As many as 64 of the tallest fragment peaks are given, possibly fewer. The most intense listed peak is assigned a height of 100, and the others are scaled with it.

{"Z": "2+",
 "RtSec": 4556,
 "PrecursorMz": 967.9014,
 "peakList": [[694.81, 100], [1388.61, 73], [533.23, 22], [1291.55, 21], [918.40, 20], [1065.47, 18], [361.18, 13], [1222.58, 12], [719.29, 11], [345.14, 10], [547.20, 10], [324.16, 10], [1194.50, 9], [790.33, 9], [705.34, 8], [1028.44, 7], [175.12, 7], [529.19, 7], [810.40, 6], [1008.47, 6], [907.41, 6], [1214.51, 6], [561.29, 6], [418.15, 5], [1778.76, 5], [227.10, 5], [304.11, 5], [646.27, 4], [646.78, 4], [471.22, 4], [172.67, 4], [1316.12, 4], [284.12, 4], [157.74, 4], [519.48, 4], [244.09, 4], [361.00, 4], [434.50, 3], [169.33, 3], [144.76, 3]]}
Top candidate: SDTGGEPPEFGAAADGDADR
Estimated confidence: 99%
Modifications: none; Molecular formula: C78H115N23O35; Calculated monoisotopic mass: 1933.7926 Da; Precursor mass error: -2.2 ppm; Backbone bonds with an ion: 11 of 19; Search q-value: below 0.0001; Precursor neutral mass: 1933.788 Da; Order not fixed by the main ion series: S1-T3, E9-F10, G11-A12, A14-D15, G16-D17, A18-D19
Assigned peaks: 175.12: y1+, 361.18: y3+, 533.23: y5+, 719.29: y7+, 790.33: y8+, 918.40: y10+, 1194.50: y12+, 1291.55: y13+, 1388.61: y14+, 694.81: y14++, 304.11: b3+, 418.15: b5+, 547.20: b6+, 529.19: b6-H2O+, 227.10: internal-EP, 244.09: internal-GGE, 284.12: internal-GEP, 324.16: internal-EPP, 345.14: internal-TGGE, 471.22: internal-PPEF

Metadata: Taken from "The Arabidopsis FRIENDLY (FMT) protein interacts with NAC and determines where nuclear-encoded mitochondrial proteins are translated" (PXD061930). Origin (species): Arabidopsis thaliana. Experimental condition: material: seedlings; time: 8 days growth, 6 h biotin labelling; medium: liquid medium; extract: streptavidin-purified biotinylated proteins, on-bead trypsin digest. Peptides were generated by digestion with trypsin. Acquisition instrument: Q Exactive Plus.